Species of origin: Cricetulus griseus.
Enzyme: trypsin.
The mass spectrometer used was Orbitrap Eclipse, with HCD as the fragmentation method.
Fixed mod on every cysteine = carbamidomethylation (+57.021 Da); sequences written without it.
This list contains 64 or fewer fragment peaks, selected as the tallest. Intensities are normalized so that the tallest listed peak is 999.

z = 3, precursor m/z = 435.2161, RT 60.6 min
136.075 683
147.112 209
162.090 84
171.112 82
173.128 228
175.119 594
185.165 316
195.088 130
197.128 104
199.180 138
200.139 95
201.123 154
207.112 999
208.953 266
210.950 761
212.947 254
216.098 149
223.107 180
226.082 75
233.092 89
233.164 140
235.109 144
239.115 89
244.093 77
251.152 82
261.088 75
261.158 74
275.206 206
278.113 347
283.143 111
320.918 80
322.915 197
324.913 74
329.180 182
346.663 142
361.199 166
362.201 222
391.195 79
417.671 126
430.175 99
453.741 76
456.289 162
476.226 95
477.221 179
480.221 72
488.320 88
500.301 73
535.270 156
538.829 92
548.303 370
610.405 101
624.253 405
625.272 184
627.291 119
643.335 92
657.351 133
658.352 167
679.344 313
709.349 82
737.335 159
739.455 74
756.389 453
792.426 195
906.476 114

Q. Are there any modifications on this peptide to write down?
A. No reportable modification.

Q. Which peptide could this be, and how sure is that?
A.
#1 SFYNLMTGDKK 99%

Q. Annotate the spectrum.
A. y1 147.112, y2 275.206, y5 548.303, y6 679.344, y7 792.426, y8 906.476, y8++ 453.741, y9++ 535.270, b2 235.109, a2 207.112, int YNL 391.195, immonium Y 136.075

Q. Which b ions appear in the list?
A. b2.